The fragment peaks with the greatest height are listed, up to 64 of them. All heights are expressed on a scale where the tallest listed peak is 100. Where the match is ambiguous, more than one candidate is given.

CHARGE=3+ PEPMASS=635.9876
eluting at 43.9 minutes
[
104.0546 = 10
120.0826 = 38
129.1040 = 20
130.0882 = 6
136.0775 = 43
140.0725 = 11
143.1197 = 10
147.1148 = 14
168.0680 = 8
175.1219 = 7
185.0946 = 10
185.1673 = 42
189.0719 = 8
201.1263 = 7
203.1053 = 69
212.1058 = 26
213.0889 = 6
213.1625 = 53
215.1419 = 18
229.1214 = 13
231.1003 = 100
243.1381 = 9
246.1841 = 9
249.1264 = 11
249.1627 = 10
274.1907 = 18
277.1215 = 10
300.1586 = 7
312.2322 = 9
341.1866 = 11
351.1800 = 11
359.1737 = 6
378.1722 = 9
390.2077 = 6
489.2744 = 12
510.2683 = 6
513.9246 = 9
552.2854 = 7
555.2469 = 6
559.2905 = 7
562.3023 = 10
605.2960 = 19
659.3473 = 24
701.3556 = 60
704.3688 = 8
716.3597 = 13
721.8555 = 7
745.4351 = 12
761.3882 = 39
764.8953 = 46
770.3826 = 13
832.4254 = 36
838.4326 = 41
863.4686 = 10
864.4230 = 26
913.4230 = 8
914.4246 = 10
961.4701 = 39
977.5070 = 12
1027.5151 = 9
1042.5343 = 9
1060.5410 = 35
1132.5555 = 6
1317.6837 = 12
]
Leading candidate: TEFPNPDKIYPDENVK
Confidence: 0.99
Formula: C86H128N20O29 | Theoretical neutral mass: 1904.9156 Da | Explained intensity: 55% | Bond coverage: 9 of 15 | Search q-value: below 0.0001 | Precursor neutral mass: 1904.941 Da
Identified fragments:
231.1003	b(2)
203.1053	a(2)
701.3556	y(6)
764.8953	y(13)^2+
136.0775	immonium Y
838.4326	y(14)^2+
120.0826	immonium F
212.1058	internal PN
864.4230	y(7)
659.3473	y(11)^2+
129.1040	y(1)-H2O
147.1148	y(1)
977.5070	y(8)
489.2744	y(4)
1317.6837	y(11)
351.1800	y(6)^2+
249.1264	internal EF-CO
341.1866	internal PDK
277.1215	internal EF
1042.5343	b(9)
246.1841	y(2)
378.1722	b(3)
552.2854	internal PNPDK
559.2905	y(14)^3+
213.0889	b(2)-H2O
130.0882	y(1)-NH3
359.1737	internal FPN
555.2469	internal PDENV
510.2683	y(13)^3+
Probable co-eluting peptide: VLVEAGVSEDVR, 2+, precursor 636.85. Ions: y(1) 175.1219, b(2) 213.1625, y(2) 274.1907, b(3) 312.2322, y(5) 605.2960, y(6) 704.3688, y(7) 761.3882, y(8) 832.4254, y(9) 961.4701, y(10) 1060.5410

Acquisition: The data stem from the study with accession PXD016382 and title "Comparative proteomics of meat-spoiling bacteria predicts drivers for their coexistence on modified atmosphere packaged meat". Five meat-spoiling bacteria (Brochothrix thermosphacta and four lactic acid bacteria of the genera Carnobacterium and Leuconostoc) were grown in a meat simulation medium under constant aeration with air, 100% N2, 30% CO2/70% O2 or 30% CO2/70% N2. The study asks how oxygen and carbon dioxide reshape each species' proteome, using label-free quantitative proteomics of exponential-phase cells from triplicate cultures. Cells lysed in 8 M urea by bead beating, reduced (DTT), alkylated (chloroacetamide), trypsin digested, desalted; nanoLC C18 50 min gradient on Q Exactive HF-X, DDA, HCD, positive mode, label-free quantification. Sample details: material: bacterial cells; medium: meat simulation medium; time: exponential growth phase. The sample was digested using trypsin. Mass spectrometer Q Exactive HF-X, fragmentation HCD.